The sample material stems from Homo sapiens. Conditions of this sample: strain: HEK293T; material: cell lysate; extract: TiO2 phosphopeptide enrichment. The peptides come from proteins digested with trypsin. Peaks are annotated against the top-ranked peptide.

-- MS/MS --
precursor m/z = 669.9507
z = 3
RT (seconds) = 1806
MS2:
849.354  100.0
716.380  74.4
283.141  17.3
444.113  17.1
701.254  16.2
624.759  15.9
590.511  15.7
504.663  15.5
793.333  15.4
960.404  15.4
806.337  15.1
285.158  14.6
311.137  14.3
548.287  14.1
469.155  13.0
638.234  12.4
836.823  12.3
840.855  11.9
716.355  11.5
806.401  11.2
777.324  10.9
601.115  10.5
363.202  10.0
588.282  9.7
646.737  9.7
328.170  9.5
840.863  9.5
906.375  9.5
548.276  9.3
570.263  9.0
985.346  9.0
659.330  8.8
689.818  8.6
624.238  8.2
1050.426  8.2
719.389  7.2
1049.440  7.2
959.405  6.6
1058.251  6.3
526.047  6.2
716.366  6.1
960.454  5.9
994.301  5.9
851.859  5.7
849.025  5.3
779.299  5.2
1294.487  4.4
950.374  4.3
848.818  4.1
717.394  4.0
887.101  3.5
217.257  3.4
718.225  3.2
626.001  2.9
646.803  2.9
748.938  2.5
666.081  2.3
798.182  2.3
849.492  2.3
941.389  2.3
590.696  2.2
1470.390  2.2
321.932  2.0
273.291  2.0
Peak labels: y4 = 548.287 | y6 +PA = 716.366 | y7 +Y(+79.97) = 959.405 | y13²⁺ = 777.324 | y15²⁺ +SG = 849.354 | b2 +YF = 311.137 | b9 = 950.374 | b10 +V = 1049.440 | b11²⁺ +Y(+79.97) = 646.737 | y7-H2O = 941.389 | y15-NH3²⁺ = 840.855 | a2 = 283.141
Sequences that fit: {"YFSGAHDGDVY(+79.97)PAWSQK": "90%"}
Modified residues: phosphorylation on Y11
Theoretical neutral mass: 2006.8200 Da
Mass error: +5.1 ppm
Cleavages seen: 6 of 16
From protein: Zinc finger and BTB domain-containing protein 7A (ZBTB7A, O95365)
Taxon: Homo sapiens
Order not fixed by the main ion series: Y1-F2, S3-G4, A5-D9, P12-A13, W14-K17